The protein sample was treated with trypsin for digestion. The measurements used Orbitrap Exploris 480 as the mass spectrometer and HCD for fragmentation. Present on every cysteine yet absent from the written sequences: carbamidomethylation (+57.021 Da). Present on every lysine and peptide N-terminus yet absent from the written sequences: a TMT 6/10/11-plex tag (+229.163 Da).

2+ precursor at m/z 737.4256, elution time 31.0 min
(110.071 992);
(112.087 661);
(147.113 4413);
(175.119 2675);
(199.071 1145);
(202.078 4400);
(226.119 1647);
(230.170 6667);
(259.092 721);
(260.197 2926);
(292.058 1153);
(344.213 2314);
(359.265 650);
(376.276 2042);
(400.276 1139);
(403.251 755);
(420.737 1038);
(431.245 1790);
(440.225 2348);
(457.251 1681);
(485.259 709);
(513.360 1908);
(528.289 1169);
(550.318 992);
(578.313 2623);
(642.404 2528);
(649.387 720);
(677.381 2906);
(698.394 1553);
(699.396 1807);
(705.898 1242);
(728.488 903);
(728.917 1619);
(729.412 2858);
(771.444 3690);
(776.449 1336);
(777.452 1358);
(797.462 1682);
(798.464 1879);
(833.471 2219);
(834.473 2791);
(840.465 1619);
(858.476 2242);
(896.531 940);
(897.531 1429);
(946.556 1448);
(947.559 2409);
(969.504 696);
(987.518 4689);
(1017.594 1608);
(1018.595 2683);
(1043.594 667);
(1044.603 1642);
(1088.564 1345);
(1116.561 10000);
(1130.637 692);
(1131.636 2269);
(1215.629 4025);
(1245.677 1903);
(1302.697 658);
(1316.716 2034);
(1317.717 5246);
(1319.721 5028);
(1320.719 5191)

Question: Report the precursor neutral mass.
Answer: Neutral mass: 1472.837 Da; formula: (m/z − 1.00728) × 2.

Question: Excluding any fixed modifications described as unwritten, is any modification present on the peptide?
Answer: Modifications to report: none.

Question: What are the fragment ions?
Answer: 112.09 is imm(R-NH3) | 175.12 is y1 | 230.17 is intact tag | 344.21 is b1 | 403.25 is a2 | 431.25 is b2 | 440.23 is y4-NH3 | 457.25 is y4 | 528.29 is y5 | 550.32 is a3 | 578.31 is b3 | 649.39 is a4 | 677.38 is b4 | 698.39 is y7 | 776.45 is b5 | 797.46 is y8 | 833.47 is b6 | 896.53 is y9 | 946.56 is b7 | 1017.59 is b8 | 1043.59 is y10 | 1130.64 is y11

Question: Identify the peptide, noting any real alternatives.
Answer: NSFVVGLAPQGR (99%)

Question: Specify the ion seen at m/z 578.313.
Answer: The identity of the m/z 578.313 peak is b3: the first 3 residues (NSF), charge 1+.